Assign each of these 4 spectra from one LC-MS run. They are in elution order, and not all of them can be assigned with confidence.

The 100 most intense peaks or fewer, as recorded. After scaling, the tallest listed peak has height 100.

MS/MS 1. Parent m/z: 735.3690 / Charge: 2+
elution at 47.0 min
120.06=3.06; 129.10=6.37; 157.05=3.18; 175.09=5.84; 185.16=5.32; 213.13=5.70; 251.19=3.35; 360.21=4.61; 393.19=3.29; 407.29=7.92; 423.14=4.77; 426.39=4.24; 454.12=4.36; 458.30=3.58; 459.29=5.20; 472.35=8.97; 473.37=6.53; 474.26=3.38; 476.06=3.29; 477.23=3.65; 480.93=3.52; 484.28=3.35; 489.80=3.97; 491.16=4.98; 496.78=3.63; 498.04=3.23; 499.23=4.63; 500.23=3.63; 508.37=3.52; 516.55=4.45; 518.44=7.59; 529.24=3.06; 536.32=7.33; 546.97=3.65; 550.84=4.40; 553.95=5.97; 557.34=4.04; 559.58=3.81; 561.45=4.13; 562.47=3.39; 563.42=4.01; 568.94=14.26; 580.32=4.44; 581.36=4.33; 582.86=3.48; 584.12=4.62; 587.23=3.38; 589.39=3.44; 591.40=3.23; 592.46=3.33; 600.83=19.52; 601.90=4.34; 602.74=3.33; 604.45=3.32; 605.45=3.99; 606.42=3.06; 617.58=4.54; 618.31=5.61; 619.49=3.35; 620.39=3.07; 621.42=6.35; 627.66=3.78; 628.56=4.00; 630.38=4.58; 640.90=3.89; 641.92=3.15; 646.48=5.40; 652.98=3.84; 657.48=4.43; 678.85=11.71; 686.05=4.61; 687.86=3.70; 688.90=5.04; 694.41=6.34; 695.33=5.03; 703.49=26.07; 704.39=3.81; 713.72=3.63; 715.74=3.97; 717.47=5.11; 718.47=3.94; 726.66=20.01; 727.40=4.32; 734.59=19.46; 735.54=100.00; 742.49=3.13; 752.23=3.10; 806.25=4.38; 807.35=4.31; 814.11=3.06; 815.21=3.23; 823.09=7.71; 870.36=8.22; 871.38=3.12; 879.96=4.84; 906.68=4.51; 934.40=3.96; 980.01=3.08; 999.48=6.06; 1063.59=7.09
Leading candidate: no peptide assigned
Precursor neutral mass: 1468.723 Da

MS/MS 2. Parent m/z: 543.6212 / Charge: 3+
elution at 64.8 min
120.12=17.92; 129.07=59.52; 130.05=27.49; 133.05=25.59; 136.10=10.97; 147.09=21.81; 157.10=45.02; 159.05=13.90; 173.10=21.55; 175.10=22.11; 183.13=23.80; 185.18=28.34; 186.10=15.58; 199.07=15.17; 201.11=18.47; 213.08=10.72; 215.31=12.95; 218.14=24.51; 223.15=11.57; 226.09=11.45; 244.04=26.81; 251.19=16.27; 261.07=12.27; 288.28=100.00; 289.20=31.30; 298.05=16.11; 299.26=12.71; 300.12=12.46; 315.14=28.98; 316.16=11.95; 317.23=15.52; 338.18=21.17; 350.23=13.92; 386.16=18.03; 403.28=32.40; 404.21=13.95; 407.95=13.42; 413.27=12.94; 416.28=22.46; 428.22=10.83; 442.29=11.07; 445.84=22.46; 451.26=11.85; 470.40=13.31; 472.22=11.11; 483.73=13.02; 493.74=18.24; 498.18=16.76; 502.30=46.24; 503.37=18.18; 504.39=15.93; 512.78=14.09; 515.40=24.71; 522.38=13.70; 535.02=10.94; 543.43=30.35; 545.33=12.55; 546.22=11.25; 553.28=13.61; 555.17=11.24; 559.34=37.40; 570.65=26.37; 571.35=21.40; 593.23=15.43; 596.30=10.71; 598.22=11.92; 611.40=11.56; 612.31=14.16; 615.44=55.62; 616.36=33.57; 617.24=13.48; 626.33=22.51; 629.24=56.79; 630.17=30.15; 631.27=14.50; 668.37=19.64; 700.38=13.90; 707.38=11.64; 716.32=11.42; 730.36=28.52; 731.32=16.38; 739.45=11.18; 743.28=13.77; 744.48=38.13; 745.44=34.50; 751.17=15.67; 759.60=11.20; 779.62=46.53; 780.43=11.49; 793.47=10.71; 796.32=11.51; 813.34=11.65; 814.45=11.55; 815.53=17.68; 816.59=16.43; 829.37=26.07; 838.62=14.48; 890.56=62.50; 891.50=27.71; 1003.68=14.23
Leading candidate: AGC[Carbamidomethyl]TVHLPYDVVVAK, 99%
Chemical formula: C73H117N19O21S
Calculated monoisotopic mass: 1627.8392 Da
Matched intensity: 22%
Bonds covered: 10 of 14
Precursor neutral mass: 1627.842 Da
Fragment ions: 890.56 -> y8, 129.07 -> b2, 779.62 -> y14++, 502.30 -> y9++, 891.50 -> y8 13C, 515.40 -> y5, 218.14 -> y2, 626.33 -> b6, 416.28 -> y4, 445.84 -> y8++, 147.09 -> y1, 751.17 -> y13++, 317.23 -> y3, 1003.68 -> y9, 261.07 -> a3, 739.45 -> b7, 136.10 -> immonium Y, 793.47 -> y7

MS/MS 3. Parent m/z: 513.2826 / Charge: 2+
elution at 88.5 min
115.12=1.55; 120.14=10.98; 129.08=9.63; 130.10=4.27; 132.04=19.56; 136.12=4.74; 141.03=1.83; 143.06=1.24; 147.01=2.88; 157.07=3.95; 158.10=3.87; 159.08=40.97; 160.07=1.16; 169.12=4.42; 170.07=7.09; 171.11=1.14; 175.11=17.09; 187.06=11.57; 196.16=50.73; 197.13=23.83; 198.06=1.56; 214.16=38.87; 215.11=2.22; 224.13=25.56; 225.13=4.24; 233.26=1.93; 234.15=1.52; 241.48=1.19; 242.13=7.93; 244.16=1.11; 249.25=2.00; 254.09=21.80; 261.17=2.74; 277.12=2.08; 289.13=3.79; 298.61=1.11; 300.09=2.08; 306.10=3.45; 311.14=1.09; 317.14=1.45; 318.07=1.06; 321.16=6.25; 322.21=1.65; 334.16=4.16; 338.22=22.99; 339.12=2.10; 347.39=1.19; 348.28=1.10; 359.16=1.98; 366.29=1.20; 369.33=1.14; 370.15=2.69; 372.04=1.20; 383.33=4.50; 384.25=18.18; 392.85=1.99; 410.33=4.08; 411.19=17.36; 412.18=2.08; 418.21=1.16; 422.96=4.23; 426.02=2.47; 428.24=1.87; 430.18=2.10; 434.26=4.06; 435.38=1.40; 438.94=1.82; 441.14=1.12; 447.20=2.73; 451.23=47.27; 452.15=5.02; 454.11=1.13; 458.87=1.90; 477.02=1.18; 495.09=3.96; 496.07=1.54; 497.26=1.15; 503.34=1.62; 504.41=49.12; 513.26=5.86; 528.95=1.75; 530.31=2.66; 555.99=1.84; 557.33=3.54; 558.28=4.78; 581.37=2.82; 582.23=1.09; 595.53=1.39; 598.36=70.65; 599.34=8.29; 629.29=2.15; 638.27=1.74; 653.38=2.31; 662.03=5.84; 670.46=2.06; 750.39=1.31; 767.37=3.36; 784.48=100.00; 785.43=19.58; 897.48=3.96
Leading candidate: QIWFLYR, 98%
Chemical formula: C52H72N12O10
Calculated monoisotopic mass: 1024.5494 Da
Matched intensity: 64%
Bonds covered: 6 of 6
Precursor neutral mass: 1024.551 Da
Fragment ions: 784.48 -> y5, 598.36 -> y4, 504.41 -> precursor-H2O++, 451.23 -> y3, 159.08 -> immonium W, 214.16 -> a2, 224.13 -> b2-H2O, 338.22 -> y2, 785.43 -> y5 13C, 411.19 -> b3-NH3, 175.11 -> y1, 120.14 -> immonium F, 599.34 -> y4 13C, 242.13 -> b2, 321.16 -> y2-NH3, 452.15 -> y3 13C, 558.28 -> b4-NH3, 136.12 -> immonium Y, 410.33 -> b3-H2O, 434.26 -> y3-NH3, 897.48 -> y6, 157.07 -> y1-H2O, 557.33 -> b4-H2O, 767.37 -> y5-NH3, 581.37 -> y4-NH3, 412.18 -> b3-NH3 13C, 670.46 -> b5-H2O, 435.38 -> y3-NH3 13C, 582.23 -> y4-NH3 13C

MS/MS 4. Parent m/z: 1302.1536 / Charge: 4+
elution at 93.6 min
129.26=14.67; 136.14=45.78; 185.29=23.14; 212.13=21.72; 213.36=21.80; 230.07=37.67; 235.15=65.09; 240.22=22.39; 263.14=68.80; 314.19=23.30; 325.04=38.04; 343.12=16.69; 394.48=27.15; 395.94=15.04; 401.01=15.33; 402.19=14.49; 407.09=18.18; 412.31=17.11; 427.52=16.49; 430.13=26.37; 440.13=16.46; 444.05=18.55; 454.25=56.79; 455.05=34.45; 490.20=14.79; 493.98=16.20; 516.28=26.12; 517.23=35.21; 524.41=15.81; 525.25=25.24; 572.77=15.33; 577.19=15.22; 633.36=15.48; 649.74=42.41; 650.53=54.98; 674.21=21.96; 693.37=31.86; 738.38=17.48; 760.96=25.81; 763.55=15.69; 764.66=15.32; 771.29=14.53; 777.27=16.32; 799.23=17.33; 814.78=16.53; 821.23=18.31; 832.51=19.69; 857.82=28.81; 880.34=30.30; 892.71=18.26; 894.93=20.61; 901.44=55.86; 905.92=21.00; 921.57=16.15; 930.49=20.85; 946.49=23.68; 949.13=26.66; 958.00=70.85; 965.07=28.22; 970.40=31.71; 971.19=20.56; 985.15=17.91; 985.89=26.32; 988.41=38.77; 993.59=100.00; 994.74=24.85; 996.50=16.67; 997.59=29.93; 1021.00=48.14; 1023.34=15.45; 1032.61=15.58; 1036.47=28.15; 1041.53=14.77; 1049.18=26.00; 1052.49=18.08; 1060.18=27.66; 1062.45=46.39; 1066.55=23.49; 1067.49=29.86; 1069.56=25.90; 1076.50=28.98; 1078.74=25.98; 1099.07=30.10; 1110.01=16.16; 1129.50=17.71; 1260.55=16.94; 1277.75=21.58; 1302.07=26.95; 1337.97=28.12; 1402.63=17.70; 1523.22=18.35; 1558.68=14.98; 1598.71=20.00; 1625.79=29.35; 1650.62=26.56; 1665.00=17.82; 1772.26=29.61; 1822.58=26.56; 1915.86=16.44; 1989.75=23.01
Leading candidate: no reliable match
Precursor neutral mass: 5204.585 Da

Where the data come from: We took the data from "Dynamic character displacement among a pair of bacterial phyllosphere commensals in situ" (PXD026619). Species in the dataset: Rhizobium sp. Leaf68 and Sphingomonas sp. Leaf257. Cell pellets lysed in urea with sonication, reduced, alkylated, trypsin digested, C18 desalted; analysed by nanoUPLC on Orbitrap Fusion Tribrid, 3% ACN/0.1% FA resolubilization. Proteins were cut into peptides with trypsin. MS instrument: Orbitrap Fusion | fragmentation: HCD. Low-resolution MS/MS; allow 0.5 m/z on fragment masses.